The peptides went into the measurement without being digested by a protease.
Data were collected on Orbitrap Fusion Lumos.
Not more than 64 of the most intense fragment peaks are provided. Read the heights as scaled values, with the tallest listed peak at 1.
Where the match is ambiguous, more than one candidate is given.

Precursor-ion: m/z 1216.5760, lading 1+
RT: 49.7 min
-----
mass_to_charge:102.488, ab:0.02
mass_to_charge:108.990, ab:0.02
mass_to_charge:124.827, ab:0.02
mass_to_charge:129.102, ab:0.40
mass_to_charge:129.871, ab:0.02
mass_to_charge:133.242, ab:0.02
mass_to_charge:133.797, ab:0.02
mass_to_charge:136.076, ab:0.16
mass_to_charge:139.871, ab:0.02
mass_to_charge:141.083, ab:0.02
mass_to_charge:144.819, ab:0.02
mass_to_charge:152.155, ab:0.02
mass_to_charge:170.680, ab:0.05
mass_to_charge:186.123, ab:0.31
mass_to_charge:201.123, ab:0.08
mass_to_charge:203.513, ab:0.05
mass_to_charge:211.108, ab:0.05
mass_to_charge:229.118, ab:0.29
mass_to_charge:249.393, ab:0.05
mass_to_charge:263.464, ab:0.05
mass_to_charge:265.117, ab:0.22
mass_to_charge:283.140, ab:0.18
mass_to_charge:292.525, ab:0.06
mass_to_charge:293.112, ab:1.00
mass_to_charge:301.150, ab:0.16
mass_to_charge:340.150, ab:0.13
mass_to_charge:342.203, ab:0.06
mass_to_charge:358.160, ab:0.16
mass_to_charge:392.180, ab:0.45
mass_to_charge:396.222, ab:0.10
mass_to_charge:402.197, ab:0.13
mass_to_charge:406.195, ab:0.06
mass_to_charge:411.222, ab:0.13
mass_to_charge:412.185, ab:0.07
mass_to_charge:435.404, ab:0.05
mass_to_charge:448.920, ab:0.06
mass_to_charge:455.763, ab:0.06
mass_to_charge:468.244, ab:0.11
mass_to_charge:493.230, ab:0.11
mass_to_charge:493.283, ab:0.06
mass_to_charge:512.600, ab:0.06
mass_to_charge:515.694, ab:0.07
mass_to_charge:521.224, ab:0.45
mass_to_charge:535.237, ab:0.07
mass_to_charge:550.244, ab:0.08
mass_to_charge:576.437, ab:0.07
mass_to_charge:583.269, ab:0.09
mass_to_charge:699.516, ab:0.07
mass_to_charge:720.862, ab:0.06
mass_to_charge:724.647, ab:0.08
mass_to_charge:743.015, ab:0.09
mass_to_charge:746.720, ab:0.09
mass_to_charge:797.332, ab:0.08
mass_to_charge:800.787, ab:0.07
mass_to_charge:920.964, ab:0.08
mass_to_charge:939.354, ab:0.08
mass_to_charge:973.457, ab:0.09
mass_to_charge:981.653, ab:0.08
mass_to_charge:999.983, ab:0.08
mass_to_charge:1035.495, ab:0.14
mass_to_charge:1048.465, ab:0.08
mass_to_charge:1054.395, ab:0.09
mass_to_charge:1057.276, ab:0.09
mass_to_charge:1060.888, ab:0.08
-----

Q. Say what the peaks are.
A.
- 411.222: y3
- 468.244: y4
- 583.269: y5
- 293.112: b2
- 392.180: b3
- 521.224: b4
- 1035.495: b9
- 265.117: a2
- 493.230: a4
- 301.150: int DGK
- 340.150: int EVE-H2O
- 342.203: int VEI
- 358.160: int EVE
- 402.197: int DGKT
- 136.076: imm Y

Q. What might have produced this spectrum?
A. YEVEIDGKTY (confidence 0.99)

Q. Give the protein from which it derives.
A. Methionine aminopeptidase 2 (METAP2, P50579), residues 311 to 320.

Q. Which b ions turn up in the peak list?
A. b2, b3, b4 and b9.

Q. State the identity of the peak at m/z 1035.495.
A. The identity of the m/z 1035.495 peak is b9: the first 9 residues (YEVEIDGKT), charge 1+.